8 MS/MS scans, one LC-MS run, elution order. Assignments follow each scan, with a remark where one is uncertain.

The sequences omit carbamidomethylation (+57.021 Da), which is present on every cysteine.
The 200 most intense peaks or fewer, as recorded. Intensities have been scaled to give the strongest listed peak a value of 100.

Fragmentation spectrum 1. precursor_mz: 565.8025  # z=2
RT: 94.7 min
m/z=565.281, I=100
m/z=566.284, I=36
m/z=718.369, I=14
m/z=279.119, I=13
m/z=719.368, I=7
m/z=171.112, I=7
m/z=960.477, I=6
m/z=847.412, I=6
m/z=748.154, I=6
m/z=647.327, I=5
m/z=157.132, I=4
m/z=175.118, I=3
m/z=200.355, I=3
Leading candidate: VALEACIQAR
Confidence: good
PTMs: only the fixed ones | Monoisotopic mass: 1129.5914 Da
Annotated peaks:
171.112: b2
175.118: y1
647.327: y5
718.369: y6
719.368: y6 M+1
847.412: y7
960.477: y8

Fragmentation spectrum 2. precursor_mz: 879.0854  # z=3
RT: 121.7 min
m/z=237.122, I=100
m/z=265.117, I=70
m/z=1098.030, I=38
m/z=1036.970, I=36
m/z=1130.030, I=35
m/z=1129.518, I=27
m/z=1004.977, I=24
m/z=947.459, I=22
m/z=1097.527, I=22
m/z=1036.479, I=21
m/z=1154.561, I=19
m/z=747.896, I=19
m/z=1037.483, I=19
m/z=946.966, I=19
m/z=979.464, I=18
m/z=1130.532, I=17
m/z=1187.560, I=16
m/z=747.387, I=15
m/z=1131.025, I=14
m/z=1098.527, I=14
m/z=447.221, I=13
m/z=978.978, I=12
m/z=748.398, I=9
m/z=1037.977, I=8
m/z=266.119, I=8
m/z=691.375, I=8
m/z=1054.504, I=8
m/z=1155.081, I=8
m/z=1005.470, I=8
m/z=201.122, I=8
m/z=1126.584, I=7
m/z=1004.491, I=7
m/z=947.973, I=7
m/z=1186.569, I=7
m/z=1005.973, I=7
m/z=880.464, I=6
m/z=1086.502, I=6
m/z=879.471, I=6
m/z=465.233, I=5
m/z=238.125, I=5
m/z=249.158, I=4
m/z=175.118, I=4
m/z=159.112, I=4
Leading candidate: TYISVDGGM(ox)SDNPRPITYQSVYR
Confidence: tentative
Annotated peaks:
175.118: y1
201.122: IS internal
237.122: a2
238.125: a2 M+1
265.117: b2
266.119: b2 M+1
447.221: b4-H2O
465.233: b4
747.387: y12^2
747.896: y12^2 M+1
748.398: y12^2 M+2
946.966: y17-CH4SO^2
947.459: y17-CH4SO^2 M+1
978.978: y17^2
1036.479: y18^2
1097.527: y20-CH4SO^2
1098.030: y20-CH4SO^2 M+1
1098.527: y20-CH4SO^2 M+2
1126.584: y9
1129.518: y20^2

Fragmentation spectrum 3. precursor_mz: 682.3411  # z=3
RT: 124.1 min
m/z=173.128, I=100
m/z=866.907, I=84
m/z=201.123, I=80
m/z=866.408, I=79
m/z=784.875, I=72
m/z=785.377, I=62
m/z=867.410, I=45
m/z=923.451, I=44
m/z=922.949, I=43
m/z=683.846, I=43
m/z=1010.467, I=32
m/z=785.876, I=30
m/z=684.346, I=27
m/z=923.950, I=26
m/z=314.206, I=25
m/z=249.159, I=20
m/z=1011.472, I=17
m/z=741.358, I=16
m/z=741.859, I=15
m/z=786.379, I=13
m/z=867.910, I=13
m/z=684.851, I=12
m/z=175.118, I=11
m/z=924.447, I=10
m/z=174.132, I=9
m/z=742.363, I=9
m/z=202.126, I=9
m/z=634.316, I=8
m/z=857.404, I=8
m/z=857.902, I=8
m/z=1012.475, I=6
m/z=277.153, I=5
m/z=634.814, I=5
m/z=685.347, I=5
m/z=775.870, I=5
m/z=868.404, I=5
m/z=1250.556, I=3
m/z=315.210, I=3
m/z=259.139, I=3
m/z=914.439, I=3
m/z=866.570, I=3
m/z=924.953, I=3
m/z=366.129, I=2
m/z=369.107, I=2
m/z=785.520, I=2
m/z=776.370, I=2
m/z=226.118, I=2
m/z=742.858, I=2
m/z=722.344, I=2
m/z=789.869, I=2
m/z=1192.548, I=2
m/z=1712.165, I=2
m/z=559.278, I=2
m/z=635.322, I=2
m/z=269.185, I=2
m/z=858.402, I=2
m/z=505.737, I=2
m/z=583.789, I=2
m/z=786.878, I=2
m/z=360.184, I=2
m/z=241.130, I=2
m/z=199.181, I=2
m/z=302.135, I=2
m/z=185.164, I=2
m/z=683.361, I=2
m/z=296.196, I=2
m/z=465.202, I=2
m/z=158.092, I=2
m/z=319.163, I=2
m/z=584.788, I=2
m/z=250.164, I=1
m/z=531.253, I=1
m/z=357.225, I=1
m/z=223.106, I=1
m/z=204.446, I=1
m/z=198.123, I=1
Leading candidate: unidentified

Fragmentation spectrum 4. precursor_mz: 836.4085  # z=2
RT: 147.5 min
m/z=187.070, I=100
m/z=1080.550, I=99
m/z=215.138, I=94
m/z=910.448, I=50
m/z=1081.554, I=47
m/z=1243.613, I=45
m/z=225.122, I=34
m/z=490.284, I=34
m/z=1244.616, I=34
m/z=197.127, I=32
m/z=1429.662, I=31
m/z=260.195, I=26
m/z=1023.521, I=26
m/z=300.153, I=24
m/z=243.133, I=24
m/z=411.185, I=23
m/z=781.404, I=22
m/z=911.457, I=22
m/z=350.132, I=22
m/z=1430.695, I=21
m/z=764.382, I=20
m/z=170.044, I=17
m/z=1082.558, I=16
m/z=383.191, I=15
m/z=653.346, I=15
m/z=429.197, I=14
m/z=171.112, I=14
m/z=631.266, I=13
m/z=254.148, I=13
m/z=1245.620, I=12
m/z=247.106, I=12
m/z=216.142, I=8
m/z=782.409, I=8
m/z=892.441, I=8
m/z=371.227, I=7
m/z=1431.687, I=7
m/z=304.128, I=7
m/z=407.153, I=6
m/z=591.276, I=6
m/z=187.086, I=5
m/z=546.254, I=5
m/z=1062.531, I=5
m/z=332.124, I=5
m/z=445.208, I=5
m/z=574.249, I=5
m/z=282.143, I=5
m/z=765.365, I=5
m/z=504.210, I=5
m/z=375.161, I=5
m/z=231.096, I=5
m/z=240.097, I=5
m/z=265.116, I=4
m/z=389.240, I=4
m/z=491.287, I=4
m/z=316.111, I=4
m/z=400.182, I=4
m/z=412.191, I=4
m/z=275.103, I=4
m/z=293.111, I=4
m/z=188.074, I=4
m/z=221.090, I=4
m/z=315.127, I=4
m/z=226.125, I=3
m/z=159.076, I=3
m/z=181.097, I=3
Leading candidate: ELGEYGLQ(deam)QYTEIK
Confidence: firm
PTMs: deamidation on Q8 | Monoisotopic mass: 1670.8039 Da | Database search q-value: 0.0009
Annotated peaks:
159.076: GE-CO internal
171.112: LG internal
187.070: GE internal
188.074: GE internal M+1
215.138: a2
216.142: a2 M+1
221.090: YG internal
225.122: b2-H2O
226.125: b2-H2O M+1
231.096: TE internal
243.133: b2
247.106: YT-H2O internal
260.195: y2
265.116: YT internal
275.103: EY-H2O internal
282.143: b3-H2O
293.111: EY internal
300.153: b3
332.124: GEY-H2O internal
350.132: GEY internal
371.227: y3-H2O
389.240: y3
407.153: GEYG internal
411.185: b4-H2O
412.191: b4-H2O M+1
429.197: b4
490.284: y4
491.287: y4 M+1
574.249: b5-H2O
631.266: b6-H2O
653.346: y5
764.382: y6-NH3
781.404: y6
782.409: y6 M+1
892.441: y7-H2O
910.448: y7
911.457: y7 M+1
1023.521: y8
1062.531: y9-H2O
1080.550: y9
1081.554: y9 M+1
1082.558: y9 M+2
1243.613: y10
1244.616: y10 M+1
1245.620: y10 M+2

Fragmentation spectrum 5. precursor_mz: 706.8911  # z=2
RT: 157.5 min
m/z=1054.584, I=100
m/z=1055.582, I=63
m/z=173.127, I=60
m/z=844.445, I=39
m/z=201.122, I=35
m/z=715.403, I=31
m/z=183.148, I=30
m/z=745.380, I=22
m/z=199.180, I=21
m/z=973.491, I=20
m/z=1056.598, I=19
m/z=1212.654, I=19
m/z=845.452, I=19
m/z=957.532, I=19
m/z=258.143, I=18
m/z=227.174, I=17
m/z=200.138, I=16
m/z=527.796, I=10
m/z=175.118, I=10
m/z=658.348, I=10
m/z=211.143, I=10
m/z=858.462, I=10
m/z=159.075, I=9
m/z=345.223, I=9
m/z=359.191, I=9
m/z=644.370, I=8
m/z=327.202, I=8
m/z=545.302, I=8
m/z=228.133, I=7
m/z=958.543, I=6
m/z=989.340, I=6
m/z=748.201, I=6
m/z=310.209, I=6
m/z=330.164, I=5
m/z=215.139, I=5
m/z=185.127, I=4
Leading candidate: SLGTPIEAVAE(me)GVR
Confidence: tentative
Annotated peaks:
159.075: GT internal
173.127: a2
175.118: y1
183.148: PI-CO internal
201.122: b2
211.143: PI internal
258.143: b3
359.191: b4
527.796: y10^2
545.302: y5
644.370: y6
715.403: y7
844.445: y8
845.452: y8 M+1
957.532: y9
958.543: y9 M+1
1054.584: y10
1055.582: y10 M+1
1212.654: y12

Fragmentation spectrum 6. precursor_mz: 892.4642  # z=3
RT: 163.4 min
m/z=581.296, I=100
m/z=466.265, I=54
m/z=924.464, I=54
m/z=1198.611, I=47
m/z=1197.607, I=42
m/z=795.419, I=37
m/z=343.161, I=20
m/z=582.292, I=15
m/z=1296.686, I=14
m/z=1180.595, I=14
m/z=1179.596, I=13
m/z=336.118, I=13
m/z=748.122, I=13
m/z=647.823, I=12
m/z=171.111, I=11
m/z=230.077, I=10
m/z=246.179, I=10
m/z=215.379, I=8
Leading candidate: AVILTHSETSTGVLNDLETIN(deam)GYVK
Confidence: good
PTMs: deamidation on N21 | Monoisotopic mass: 2674.3701 Da | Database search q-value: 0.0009
Annotated peaks:
171.111: b2
230.077: ND internal
246.179: y2
336.118: N(deam)GY internal
343.161: LND internal
466.265: y4
581.296: y5
795.419: y7
924.464: y8
1179.596: b12-H2O
1180.595: b12-H2O M+1
1197.607: b12
1198.611: b12 M+1
1296.686: b13

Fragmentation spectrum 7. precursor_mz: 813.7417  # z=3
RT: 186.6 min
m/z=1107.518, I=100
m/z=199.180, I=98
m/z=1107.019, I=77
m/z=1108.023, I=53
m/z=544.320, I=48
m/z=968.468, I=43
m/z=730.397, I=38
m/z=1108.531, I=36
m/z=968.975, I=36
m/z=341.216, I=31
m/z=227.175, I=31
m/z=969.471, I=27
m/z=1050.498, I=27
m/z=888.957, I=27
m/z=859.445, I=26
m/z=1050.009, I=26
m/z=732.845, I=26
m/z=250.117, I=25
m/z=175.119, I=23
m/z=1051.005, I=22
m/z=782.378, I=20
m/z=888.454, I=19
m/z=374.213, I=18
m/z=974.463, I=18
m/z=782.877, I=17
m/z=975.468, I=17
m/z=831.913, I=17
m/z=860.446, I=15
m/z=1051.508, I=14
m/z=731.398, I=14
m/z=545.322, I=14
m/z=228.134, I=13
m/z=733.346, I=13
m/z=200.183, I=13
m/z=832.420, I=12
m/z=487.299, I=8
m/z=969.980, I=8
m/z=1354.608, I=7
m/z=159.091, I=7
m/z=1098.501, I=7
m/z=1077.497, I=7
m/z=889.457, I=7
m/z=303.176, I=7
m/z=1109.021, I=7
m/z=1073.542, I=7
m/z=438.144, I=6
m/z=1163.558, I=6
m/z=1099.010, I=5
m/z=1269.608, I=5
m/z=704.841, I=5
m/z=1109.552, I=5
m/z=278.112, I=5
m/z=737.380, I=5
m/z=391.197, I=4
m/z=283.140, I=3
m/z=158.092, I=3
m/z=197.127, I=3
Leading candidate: no confident match

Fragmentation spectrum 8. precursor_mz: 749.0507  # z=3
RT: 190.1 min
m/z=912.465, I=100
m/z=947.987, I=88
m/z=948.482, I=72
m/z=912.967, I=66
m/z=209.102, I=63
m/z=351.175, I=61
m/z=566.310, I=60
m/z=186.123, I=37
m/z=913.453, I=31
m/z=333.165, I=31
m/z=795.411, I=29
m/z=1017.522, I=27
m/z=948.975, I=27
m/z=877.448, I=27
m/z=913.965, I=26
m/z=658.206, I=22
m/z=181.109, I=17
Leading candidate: NVHAAYTLEDFVQSLERPR
Confidence: tentative
Annotated peaks:
181.109: HA-CO internal
186.123: a2
209.102: HA internal
333.165: b3-H2O
351.175: b3
566.310: y9^2
795.411: y13^2
912.465: y15^2
912.967: y15^2 M+1
947.987: y16^2
948.482: y16^2 M+1

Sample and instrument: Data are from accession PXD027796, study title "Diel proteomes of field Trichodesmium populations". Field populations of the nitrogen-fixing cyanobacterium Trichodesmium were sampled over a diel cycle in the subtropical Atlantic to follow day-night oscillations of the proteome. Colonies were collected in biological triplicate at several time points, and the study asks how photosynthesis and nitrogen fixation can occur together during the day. Sample conditions: organism: Trichodesmium; material: colonies of mixed morphology; setting: open ocean surface, subtropical Atlantic; extract: SDS protein extract, tryptic digest. Digestion protease: trypsin. Spectra were acquired on Q Exactive HF.